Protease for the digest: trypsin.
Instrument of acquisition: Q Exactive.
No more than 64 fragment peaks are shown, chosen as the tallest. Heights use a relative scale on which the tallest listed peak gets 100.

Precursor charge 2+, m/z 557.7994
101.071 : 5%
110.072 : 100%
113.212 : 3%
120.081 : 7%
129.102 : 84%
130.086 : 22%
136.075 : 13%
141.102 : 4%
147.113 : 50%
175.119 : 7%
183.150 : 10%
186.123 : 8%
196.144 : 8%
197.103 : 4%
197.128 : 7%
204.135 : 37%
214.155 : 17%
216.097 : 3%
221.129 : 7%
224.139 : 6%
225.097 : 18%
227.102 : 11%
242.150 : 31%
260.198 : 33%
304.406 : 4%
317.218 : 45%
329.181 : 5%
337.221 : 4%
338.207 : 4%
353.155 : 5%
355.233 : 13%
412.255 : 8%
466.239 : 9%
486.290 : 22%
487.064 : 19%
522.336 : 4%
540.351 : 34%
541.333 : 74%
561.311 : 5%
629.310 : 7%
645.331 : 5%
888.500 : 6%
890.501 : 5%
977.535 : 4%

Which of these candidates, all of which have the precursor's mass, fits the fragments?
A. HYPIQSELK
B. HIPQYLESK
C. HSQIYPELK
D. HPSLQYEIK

Option C: HSQIYPELK. Matches among the b and y ions: 3 for A, 2 for B, 9 for C and 3 for D.

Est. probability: 99%
Explained peaks:
immonium Q	101.071
immonium H	110.072
y(1)-18	129.102
y(1)-17	130.086
immonium Y	136.075
y(1)	147.113
a(2)	197.103
b(2)	225.097
y(2)	260.198
internal SQI	329.181
b(3)	353.155
b(4)	466.239
y(4)	486.290
b(5)	629.310
y(7)	890.501
y(8)	977.535